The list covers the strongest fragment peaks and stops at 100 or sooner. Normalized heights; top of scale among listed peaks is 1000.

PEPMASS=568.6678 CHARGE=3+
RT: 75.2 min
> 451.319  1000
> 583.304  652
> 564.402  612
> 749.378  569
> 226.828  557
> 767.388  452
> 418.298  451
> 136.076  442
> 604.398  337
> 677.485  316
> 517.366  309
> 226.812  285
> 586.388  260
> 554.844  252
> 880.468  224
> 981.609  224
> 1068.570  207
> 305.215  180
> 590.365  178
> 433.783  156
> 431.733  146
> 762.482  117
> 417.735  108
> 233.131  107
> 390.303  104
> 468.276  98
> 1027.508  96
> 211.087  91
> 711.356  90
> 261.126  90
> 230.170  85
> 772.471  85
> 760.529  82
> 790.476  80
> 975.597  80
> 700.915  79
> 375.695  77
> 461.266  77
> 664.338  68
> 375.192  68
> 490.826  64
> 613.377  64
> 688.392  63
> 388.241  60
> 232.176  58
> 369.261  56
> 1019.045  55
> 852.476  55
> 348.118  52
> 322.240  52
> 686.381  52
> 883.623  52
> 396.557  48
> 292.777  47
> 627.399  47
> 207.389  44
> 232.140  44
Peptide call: (+304.21)-YDPSLM(+15.99)LIK(+304.21) (almost certain, 99%)
PTMs: a TMTpro tag on the N-terminus, oxidation on M6 and a TMTpro tag on K9
Elemental formula: C66[13C]14H132N12[15N]4O21S
Mass error: -0.5 ppm
Share of listed intensity explained: 47%
Backbone bonds with an ion: 7 of 8
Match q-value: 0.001
From protein: Oxidase-related protein (cbaB, Q6MI75)
Neutral mass: 1702.982 Da
Residues the ladder does not order: P3-S4
Annotation: immonium Y 136.076, internal LM(+15.99)-28 233.131, internal LM(+15.99) 261.126, tag ion 305.215, y1 451.319, b1 468.276, y2 564.402, b2 583.304, y3 677.485, b4-18 749.378, b4 767.388, a5 852.476, b5 880.468, b6 1027.508

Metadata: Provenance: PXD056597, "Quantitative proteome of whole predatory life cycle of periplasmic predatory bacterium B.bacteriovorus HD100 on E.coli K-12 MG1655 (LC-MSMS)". Source organism: Bdellovibrio bacteriovorus HD100. Recorded for this sample: strain: HD100 and K-12 MG1655; material: cell pellet; genotype: wild type; medium: Ca/HEPES buffer. Protein cleavage by trypsin. Note that the instrument was Orbitrap Fusion Lumos.